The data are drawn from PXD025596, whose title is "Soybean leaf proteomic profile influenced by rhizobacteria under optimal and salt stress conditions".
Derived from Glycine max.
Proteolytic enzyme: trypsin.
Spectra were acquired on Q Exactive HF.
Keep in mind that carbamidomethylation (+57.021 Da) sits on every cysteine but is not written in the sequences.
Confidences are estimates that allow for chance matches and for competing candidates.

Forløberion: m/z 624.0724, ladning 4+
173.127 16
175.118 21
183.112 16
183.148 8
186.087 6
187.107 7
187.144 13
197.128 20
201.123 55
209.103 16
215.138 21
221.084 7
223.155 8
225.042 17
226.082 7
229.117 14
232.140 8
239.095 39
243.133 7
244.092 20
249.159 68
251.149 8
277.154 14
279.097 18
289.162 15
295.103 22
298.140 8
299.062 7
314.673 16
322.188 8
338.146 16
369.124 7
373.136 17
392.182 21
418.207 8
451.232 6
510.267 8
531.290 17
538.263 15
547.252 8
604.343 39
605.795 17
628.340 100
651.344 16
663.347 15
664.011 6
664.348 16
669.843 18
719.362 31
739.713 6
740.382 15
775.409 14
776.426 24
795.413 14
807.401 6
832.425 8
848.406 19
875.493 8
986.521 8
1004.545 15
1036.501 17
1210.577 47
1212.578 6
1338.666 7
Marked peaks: 175.118 y1, 604.343 y6, 719.362 y7, 848.406 y8, 1210.577 y12, 605.795 y12^2, 1338.666 y13, 669.843 y13^2, 739.713 y21^3, 277.154 b2, 392.182 b3, 249.159 a2, 322.188 int(AHI), 338.146 int(EAH), 451.232 int(LEAH)
Peptide: IYDISLEAHIKPAGHEDSGVVSR (fairly confident, 90%)
Mods: none
Calculated monoisotopic mass: 2492.2660 Da
Precursor mass error: -2.2 ppm
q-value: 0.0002
Observed mass: 2492.260 Da
Further peaks fit a co-eluting peptide: IADHQGPLSSSFPIENR, 3+, precursor 623.31. Ions: 289.162 y2, 531.290 y4, 628.340 y5, 775.409 y6, 832.425 b8, 1036.501 y9